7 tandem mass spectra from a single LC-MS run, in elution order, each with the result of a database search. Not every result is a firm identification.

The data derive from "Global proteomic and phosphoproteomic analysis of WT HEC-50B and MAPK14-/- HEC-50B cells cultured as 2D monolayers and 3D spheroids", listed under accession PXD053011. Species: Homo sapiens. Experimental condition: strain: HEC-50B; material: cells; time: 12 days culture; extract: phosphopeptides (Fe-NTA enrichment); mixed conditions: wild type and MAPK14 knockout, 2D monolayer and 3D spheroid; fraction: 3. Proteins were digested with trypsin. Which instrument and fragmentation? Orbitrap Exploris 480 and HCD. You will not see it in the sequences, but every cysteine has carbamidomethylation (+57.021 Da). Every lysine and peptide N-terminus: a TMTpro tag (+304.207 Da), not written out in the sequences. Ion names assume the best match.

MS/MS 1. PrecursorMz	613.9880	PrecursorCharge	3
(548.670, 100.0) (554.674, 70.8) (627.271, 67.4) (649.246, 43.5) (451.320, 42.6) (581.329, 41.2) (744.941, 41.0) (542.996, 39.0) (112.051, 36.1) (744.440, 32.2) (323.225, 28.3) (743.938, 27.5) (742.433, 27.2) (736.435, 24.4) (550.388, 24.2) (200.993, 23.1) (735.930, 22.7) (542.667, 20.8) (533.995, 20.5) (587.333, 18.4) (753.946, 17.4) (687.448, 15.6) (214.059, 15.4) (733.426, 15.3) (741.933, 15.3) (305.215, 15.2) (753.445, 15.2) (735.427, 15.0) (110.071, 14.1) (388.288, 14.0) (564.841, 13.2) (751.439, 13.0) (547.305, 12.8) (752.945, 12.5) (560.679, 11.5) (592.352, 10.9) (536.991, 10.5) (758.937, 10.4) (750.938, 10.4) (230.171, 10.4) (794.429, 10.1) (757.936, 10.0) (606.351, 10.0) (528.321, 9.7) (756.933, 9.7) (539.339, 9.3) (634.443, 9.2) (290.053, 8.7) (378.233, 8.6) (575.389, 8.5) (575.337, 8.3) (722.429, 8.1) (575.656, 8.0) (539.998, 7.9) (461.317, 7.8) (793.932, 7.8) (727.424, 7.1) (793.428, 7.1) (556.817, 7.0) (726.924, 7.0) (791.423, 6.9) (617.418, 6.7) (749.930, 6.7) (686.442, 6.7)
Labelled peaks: {"y1 +K": 451.32, "y2 +V": 550.39, "y3 +H": 687.45, "b1 +R": 461.32, "b2 +R": 617.42, "b3-98": 686.44, "parent-98^3": 581.33, "imm(H)": 110.07, "intact tag": 305.22}
Sequences that fit:
1. RRS[+79.9663]S[+79.9663]TTHVK | 30%
2. RRS[+79.9663]STT[+79.9663]HVK | 20%
3. RRS[+79.9663]ST[+79.9663]THVK | 10%
4. RRSST[+79.9663]T[+79.9663]HVK | 10%
Localization is not certain.

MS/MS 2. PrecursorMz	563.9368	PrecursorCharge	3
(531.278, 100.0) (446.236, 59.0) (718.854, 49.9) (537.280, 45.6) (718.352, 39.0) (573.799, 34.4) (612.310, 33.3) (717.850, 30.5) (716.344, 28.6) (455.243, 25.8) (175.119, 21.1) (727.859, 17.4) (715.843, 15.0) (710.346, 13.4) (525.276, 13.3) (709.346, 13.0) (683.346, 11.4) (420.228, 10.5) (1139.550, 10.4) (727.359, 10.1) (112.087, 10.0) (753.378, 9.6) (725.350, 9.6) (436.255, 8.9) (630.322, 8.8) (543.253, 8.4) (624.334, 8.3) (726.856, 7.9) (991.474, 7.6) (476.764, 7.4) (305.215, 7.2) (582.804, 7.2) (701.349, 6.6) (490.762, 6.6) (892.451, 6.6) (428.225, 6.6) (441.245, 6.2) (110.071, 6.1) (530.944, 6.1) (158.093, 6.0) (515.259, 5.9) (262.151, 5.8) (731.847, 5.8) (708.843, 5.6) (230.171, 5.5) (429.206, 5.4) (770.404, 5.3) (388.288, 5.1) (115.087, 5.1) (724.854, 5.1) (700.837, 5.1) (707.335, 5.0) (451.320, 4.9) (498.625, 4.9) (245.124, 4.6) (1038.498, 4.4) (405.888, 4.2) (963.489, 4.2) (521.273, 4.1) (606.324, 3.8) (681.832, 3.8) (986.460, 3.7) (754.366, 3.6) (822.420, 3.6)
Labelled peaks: {"y1 +R": 175.12, "y2 +S": 262.15, "y4 +PS": 446.24, "b1 +M": 436.26, "b3 +TS": 624.33, "b4 +E": 753.38, "b5^2 +R": 455.24, "b6^2 +A": 490.76, "y1-17": 158.09, "y2-17": 245.12, "y4-18": 428.23, "y4-17": 429.21, "y5-98": 515.26, "y6-98": 612.31, "y7-98": 683.35, "y8-98^2": 420.23, "b3-18": 606.32, "b5-17": 892.45, "b6-17": 963.49, "b8-98^2": 573.80, "parent-98^3": 531.28, "imm(R-17)": 112.09, "intact tag": 305.22}
Sequences that fit:
1. MTSERAPS[+79.9663]PSSR | 99%

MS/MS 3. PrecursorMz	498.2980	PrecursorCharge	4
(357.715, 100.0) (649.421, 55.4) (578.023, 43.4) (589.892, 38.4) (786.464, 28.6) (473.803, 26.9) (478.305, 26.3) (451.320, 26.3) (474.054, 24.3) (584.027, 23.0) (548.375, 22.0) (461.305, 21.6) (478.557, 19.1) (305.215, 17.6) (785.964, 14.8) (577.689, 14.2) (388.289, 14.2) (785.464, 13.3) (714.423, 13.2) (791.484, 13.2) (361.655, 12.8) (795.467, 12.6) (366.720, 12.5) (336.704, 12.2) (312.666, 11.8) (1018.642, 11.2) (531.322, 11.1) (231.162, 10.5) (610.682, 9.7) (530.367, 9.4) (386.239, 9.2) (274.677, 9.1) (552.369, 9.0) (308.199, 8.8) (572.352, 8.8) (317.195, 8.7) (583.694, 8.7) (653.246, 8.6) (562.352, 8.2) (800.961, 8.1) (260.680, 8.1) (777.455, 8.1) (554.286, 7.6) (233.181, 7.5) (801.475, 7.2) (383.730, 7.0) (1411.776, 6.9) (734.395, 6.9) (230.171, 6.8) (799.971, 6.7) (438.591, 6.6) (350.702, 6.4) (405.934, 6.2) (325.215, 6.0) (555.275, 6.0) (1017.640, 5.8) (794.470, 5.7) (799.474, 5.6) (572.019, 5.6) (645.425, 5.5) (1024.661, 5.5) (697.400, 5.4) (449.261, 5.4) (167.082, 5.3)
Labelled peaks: {"y1 +K": 451.32, "y2 +T": 552.37, "y3 +P": 649.42, "y3^2": 325.22, "y5^2 +PK": 589.89, "y6^3 +S[+79.9663]": 449.26, "b1^2 +R": 231.16, "b2^2 +S": 274.68, "b2-17": 531.32, "b4-98": 714.42, "b4-98^2": 357.72, "parent-98^4": 473.80, "intact tag": 305.22, "parent-98^4 iso1": 474.05}
Sequences that fit:
1. RSPS[+79.9663]PKPTK | 99%

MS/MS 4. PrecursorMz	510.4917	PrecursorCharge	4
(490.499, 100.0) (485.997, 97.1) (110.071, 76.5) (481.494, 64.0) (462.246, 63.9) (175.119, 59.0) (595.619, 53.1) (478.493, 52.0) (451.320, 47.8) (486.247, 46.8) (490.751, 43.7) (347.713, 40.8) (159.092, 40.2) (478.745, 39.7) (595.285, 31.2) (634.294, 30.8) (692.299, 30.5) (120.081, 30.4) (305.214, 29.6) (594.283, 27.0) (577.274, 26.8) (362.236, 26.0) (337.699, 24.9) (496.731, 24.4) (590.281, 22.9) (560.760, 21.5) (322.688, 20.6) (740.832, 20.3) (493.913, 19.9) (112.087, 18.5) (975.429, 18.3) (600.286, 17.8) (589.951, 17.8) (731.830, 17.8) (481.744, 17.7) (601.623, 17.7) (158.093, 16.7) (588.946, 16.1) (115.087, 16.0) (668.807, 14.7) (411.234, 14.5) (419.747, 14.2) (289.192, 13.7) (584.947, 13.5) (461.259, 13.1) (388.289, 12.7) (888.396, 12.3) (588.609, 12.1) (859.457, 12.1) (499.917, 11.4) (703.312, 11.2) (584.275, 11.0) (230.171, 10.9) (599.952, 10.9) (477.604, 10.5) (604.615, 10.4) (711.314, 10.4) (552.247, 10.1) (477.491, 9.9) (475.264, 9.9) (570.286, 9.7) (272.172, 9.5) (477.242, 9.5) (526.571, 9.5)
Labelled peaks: {"y1 +R": 175.12, "y3 +TW": 462.25, "y4 +D": 577.27, "y5 +D": 692.30, "y8^2 +SGR": 496.73, "y9^2 +Q": 560.76, "y10^2 +F": 634.29, "b11^3": 526.57, "y1-17": 158.09, "y7-17": 888.40, "y8-17": 975.43, "y9-17^2": 552.25, "y11-98^2": 668.81, "y13-98^2": 740.83, "b4-98^2": 337.70, "b5-98^2": 411.23, "b6-98^2": 475.26, "parent-98^4": 486.00, "imm(R-17)": 112.09, "imm(F)": 120.08, "imm(W)": 159.09, "intact tag": 305.21, "parent-98^4 iso1": 486.25}
Sequences that fit:
1. RGSS[+79.9663]FQSGRDDTWR | 85%
2. RGS[+79.9663]SFQSGRDDTWR | 10%
Localization is not certain.

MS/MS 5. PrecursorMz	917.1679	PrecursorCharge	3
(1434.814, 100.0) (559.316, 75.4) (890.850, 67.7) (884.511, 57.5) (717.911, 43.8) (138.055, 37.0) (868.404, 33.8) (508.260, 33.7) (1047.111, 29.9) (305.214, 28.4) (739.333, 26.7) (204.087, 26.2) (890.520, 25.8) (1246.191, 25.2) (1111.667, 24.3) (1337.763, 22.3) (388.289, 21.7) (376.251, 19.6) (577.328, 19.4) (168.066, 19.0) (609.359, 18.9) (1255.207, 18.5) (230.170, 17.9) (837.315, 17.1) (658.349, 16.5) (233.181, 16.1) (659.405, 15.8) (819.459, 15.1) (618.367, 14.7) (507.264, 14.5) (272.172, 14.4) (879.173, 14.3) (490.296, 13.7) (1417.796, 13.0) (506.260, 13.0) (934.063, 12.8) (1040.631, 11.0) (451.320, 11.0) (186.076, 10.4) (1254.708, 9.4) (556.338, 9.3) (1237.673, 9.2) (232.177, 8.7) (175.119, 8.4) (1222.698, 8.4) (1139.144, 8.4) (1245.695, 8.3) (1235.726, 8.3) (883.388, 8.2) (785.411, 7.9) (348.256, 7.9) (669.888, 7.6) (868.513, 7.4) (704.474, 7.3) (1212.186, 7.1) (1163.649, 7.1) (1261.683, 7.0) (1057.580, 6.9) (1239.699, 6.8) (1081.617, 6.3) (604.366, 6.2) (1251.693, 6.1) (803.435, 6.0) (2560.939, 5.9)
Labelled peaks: {"y1 +R": 175.12, "y2 +P": 272.17, "y3 +K": 704.47, "y7": 1040.63, "y8 +A": 1111.67, "y8^2": 556.34, "y10 +PE": 1337.76, "y11 +P": 1434.81, "y11^2": 717.91, "y12^2 +K": 934.06, "y14^2 +PE": 1047.11, "b1 +A": 376.25, "b2 +N": 490.30, "b5 +S[+79.9663]PE": 883.39, "b6^2 +K": 658.35, "y9-18": 1222.70, "y11-17": 1417.80, "y15-98^2": 1081.62, "b3-98": 559.32, "b5-98": 785.41, "b6-98^2": 609.36, "a1": 348.26, "parent-98^3": 884.51, "int PEK": 659.41, "intact tag": 305.21}
Sequences that fit:
1. ANS[+79.9663]PEKPPEAGAAHKPR | 99%

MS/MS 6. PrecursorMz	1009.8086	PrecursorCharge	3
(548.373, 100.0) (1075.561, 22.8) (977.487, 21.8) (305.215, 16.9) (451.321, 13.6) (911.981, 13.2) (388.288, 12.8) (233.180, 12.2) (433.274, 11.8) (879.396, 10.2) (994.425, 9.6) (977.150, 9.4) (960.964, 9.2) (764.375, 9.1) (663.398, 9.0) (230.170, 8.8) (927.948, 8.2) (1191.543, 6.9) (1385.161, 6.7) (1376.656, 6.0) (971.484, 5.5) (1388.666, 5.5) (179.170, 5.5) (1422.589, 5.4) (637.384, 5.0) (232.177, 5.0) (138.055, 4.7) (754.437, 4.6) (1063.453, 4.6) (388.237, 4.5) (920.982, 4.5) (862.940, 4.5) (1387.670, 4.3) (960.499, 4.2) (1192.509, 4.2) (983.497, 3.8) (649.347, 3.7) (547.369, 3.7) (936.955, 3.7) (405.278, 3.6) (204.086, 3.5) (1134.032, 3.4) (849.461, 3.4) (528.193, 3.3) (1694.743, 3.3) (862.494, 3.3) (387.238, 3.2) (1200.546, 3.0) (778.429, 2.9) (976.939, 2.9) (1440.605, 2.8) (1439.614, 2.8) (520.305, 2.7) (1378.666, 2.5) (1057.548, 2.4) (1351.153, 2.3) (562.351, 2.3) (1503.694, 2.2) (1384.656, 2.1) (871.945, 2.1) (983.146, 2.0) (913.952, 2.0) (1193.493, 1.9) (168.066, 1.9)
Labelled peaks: {"y1 +K": 451.32, "y2 +P": 548.37, "y3 +D": 663.40, "y4 +D": 778.43, "y5 +A": 849.46, "y7 +PE": 1075.56, "y8^2 +K": 754.44, "b1 +Q": 433.27, "b2 +S": 520.31, "b3 +E": 649.35, "b4 +D": 764.38, "b5 +D": 879.40, "b6 +D": 994.43, "b11^2": 976.94, "y6-18": 960.50, "y7-18": 1057.55, "b7-98": 1063.45, "b10-98": 1422.59, "b11-98^2": 927.95, "b15-98^2": 1134.03, "b16-98^2": 1191.54, "a1": 405.28, "parent-98^3": 977.15, "int PEADD": 528.19, "int EK": 562.35, "intact tag": 305.22, "parent-98^3 iso1": 977.49}
Sequences that fit:
1. QSEDDDS[+79.9663]ETEKPEADDPK | 90%
2. QSEDDDSET[+79.9663]EKPEADDPK | 5%
Localization is not certain.

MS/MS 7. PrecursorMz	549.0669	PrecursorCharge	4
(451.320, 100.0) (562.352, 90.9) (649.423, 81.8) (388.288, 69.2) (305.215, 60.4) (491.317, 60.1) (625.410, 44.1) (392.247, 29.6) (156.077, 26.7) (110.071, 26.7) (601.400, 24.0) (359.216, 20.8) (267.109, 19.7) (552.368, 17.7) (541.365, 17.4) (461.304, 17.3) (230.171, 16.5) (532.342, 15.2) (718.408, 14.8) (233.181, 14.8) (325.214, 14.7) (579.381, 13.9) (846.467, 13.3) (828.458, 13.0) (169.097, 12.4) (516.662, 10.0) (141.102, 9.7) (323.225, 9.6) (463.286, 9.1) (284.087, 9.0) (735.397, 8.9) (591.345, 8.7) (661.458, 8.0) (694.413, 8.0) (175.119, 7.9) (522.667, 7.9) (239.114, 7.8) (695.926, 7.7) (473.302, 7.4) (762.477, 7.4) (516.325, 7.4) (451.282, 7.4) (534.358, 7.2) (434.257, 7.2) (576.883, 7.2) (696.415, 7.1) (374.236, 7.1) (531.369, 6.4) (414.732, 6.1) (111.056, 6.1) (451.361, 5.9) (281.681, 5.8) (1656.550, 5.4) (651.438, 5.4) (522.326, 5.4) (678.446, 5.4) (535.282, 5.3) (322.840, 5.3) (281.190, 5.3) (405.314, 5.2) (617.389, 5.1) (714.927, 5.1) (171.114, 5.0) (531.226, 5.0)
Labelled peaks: {"y1 +K": 451.32, "y2 +T": 552.37, "y3 +P": 649.42, "y3^2": 325.21, "y4^2 +K": 541.37, "y5^2 +A": 576.88, "y6^2 +P": 625.41, "b1 +S": 392.25, "b2 +V": 491.32, "b3 +A": 562.35, "b2-18": 473.30, "b5-98": 718.41, "b6-98": 846.47, "a3": 534.36, "int PA-28": 141.10, "int PA": 169.10, "int VA": 171.11, "int PAK": 601.40, "intact tag": 305.22}
Sequences that fit:
1. SVASS[+79.9663]QPAKPTK | 65%
2. SVAS[+79.9663]SQPAKPTK | 35%
Localization is not certain.